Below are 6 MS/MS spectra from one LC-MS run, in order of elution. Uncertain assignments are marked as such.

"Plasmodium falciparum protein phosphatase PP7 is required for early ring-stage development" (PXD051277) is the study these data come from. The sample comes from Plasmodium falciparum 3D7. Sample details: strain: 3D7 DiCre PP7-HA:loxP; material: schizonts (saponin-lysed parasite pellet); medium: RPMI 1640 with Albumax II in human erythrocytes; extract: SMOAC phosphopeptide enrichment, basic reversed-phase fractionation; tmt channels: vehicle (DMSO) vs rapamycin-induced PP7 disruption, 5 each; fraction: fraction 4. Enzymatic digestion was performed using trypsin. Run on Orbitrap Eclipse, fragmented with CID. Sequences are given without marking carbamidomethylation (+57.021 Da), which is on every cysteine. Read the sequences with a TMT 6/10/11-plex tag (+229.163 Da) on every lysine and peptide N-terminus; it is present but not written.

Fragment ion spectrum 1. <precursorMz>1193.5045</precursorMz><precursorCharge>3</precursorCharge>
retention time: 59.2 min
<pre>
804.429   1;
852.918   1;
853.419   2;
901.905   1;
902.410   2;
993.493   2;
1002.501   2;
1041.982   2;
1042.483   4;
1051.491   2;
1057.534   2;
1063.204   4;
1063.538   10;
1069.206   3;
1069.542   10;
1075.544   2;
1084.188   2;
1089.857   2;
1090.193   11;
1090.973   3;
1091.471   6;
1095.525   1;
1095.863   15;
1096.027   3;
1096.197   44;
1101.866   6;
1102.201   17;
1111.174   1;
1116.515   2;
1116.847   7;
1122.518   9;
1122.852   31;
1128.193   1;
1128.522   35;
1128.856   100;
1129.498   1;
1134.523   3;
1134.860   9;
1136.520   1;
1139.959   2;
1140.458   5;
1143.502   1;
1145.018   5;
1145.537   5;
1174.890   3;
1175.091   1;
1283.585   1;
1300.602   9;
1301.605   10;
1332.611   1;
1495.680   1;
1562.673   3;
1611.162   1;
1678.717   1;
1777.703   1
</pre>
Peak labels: 852.918 y10-H3PO4++ | 853.419 y10-H3PO4++ isotope | 901.905 y10++ | 902.410 y10++ isotope | 1090.973 y14-H3PO4++ | 1091.471 y14-H3PO4++ isotope | 1139.959 y14++ | 1140.458 y14++ isotope | 1283.585 b9-NH3 | 1300.602 b9 | 1301.605 b9 isotope | 1678.717 b13-H3PO4
Best match: YSSYNNLNDGHS(ph)DKSS(ph)S(ph)NNKPS(ph)R
Confidence: 0.15
Close rivals: YSSYNNLNDGHS(ph)DKS(ph)S(ph)SNNKPS(ph)R (0.15); YSSYNNLNDGHS(ph)DKS(ph)SS(ph)NNKPS(ph)R (0.15); YSSYNNLNDGHS(ph)DKS(ph)S(ph)S(ph)NNKPSR (0.10)
The fragments leave the site open.

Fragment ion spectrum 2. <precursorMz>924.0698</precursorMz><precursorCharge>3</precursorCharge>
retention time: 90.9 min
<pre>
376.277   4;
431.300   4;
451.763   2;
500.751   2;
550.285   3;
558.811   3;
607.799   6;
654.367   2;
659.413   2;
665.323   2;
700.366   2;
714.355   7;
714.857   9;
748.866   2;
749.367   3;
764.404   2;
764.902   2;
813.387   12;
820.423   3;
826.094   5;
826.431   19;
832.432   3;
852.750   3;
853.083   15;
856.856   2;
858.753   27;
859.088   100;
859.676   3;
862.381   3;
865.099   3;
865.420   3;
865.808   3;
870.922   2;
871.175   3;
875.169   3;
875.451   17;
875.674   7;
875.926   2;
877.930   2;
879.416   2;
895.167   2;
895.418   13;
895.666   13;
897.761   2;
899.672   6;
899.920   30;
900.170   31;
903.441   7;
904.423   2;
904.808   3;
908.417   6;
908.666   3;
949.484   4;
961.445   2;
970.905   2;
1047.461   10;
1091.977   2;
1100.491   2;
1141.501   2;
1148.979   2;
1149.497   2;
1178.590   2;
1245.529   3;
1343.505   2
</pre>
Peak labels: 376.277 y1 | 451.763 b4-H3PO4++ | 500.751 b4++ | 550.285 b5++ | 558.811 b6-H3PO4++ | 607.799 b6++ | 654.367 y3 | 714.355 b8++ | 714.857 b8++ isotope | 748.866 b9-H3PO4++ | 749.367 b9-H3PO4++ isotope | 813.387 b10-H3PO4++ | 862.381 b10++ | 949.484 y6-H3PO4 | 1047.461 y6 | 1148.979 b15-H3PO4++ | 1245.529 y8-H3PO4 | 1343.505 y8
Best match: KMS(ph)DVDNVS(ph)EPES(ph)YDK
Confidence: 0.85
Modified residues: phosphorylation on S3, phosphorylation on S9 and phosphorylation on S13 | Chemical formula: C100[13C]12H182N22[15N]3O47P3S | Taxon: Plasmodium falciparum | Order not fixed by the main ion series: K1-D4, N7-V8, S9-E10, P11-S13, Y14-D15

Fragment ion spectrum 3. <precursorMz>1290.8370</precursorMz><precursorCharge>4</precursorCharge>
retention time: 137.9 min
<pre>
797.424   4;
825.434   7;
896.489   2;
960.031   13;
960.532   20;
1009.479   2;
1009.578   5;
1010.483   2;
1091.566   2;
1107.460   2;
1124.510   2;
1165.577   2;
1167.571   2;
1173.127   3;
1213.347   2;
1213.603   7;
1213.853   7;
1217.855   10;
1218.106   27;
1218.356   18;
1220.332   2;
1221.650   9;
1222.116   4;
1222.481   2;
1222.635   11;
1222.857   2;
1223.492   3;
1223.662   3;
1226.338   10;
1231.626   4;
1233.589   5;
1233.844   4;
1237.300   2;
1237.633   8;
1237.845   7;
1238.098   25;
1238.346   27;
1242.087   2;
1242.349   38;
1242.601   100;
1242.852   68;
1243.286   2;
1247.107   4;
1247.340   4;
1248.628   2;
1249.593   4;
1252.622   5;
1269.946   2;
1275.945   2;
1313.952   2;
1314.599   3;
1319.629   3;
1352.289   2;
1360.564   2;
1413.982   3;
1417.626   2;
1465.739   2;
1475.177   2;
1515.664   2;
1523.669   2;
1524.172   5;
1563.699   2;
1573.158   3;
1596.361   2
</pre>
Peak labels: 797.424 y4 | 825.434 b5 | 896.489 y5 | 960.031 y12++ | 960.532 y12++ isotope | 1009.479 b7-H3PO4 | 1009.578 y6 | 1010.483 b7-H3PO4 isotope | 1107.460 b7 | 1124.510 b8-H3PO4 | 1221.650 y8 | 1222.481 b8 | 1223.492 b8 isotope
Best match: FSVFDS(ph)DDNS(ph)EEEIENKDLNES(ph)PKNEPDIVYEEK
Confidence: 0.55

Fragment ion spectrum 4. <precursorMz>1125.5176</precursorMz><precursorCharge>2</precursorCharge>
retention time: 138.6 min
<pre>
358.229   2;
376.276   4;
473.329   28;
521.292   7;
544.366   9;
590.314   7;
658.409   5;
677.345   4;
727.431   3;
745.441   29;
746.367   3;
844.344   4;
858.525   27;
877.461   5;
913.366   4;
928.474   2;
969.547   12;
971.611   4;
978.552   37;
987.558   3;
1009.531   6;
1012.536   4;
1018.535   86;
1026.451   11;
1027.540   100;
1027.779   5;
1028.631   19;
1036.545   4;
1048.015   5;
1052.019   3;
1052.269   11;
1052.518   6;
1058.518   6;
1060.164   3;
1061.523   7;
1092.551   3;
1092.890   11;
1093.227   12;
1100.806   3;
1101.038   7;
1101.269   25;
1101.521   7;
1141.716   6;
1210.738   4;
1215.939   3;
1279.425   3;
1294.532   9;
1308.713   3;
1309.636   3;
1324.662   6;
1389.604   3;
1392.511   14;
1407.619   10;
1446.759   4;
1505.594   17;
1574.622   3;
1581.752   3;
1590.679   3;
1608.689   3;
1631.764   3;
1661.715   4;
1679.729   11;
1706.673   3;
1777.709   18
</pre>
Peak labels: 358.229 b1 | 376.276 y1 | 473.329 y2 | 521.292 b2 | 544.366 y3 | 590.314 b3-H3PO4 | 658.409 y4 | 677.345 b4-H3PO4 | 727.431 y5-H2O | 745.441 y5 | 844.344 b5-H3PO4 | 858.525 y6 | 971.611 y7 | 1028.631 y8 | 1141.716 y9 | 1210.738 y10-H3PO4 | 1279.425 b8 | 1294.532 b9-H3PO4 | 1308.713 y10 | 1392.511 b9 | 1407.619 b10-H3PO4 | 1505.594 b10 | 1574.622 b11-H2O | 1608.689 b12-H3PO4 | 1631.764 y13-H3PO4 | 1679.729 b13-H3PO4 | 1706.673 b12 | 1777.709 b13
Best match: QYS(ph)SS(ph)S(ph)LGIISNAPK
Confidence: 0.75
Close rivals: QYSS(ph)S(ph)S(ph)LGIISNAPK (0.20)
The fragments leave the site open.
Taxon: Plasmodium falciparum

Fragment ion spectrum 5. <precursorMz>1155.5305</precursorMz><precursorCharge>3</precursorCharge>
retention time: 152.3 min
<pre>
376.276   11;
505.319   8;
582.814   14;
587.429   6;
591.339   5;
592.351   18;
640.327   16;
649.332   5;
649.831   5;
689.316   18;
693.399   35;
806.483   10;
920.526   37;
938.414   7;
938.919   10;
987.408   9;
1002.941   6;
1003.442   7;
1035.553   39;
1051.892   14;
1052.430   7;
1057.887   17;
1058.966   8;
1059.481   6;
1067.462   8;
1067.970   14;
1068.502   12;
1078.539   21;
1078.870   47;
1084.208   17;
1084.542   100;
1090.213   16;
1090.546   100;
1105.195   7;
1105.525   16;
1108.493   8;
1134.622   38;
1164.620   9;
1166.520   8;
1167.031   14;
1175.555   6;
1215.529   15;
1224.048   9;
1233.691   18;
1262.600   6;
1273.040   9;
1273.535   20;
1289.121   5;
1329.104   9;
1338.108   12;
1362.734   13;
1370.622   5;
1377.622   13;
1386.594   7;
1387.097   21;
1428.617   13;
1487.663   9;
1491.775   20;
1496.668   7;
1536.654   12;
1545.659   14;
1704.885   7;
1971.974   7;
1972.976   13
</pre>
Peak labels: 376.276 y1 | 505.319 y2 | 582.814 b6-H3PO4++ | 587.429 b1 | 592.351 y3 | 640.327 b7-H3PO4++ | 689.316 b7++ | 693.399 y4 | 806.483 y5 | 920.526 y6 | 938.414 b12-H3PO4++ | 938.919 b12-H3PO4++ isotope | 987.408 b12++ | 1002.941 b13-H3PO4++ | 1003.442 b13-H3PO4++ isotope | 1035.553 y7 | 1067.462 b14-H3PO4++ | 1067.970 b14-H3PO4++ isotope | 1134.622 y8 | 1164.620 b6-H3PO4 | 1215.529 b16++ | 1224.048 b17-H3PO4++ | 1233.691 y9 | 1262.600 b6 | 1273.040 b17++ | 1273.535 b17++ isotope | 1362.734 y10 | 1377.622 b7 | 1386.594 b19++ | 1387.097 b19++ isotope | 1428.617 b20-NH3++ | 1491.775 y11 | 1536.654 b22-NH3++ | 1704.885 y13
Best match: KNS(ph)NT(ph)VDSS(ph)ENVEEVVDNLTSEK
Confidence: 0.55
Close rivals: KNS(ph)NT(ph)VDS(ph)SENVEEVVDNLTSEK (0.40)
The fragments leave the site open.
Taxon: Plasmodium falciparum

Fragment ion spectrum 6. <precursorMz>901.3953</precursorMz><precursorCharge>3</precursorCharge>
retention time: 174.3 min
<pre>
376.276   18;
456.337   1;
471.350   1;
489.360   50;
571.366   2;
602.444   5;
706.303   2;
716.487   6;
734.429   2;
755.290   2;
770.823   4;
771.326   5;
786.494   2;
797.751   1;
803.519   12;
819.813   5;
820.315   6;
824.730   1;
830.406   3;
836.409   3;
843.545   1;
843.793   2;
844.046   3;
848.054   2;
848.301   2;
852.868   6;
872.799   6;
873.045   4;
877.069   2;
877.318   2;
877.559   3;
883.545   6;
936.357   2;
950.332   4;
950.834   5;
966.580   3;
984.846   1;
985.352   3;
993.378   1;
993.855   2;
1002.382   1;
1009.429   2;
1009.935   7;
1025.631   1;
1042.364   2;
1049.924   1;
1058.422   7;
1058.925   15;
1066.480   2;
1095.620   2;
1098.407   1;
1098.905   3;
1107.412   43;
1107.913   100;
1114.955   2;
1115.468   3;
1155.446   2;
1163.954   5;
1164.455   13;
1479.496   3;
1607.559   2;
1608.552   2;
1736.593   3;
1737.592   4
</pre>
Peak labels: 376.276 y1 | 456.337 b2 | 471.350 y2-H2O | 489.360 y2 | 571.366 b3 | 602.444 y3 | 716.487 y4 | 734.429 b4 | 786.494 y5-NH3 | 803.519 y5 | 966.580 y6 | 1095.620 y7 | 1479.496 b9 | 1607.559 b10 | 1608.552 b10 isotope | 1736.593 b11 | 1737.592 b11 isotope
Best match: IIDYS(ph)S(ph)S(ph)DEQEYSNILK
Confidence: 0.90
Modified residues: phosphorylation on S5, phosphorylation on S6 and phosphorylation on S7 | Chemical formula: C103[13C]8H177N22[15N]2O47P3 | Taxon: Plasmodium falciparum | Order not fixed by the main ion series: I1-I2, S5-E9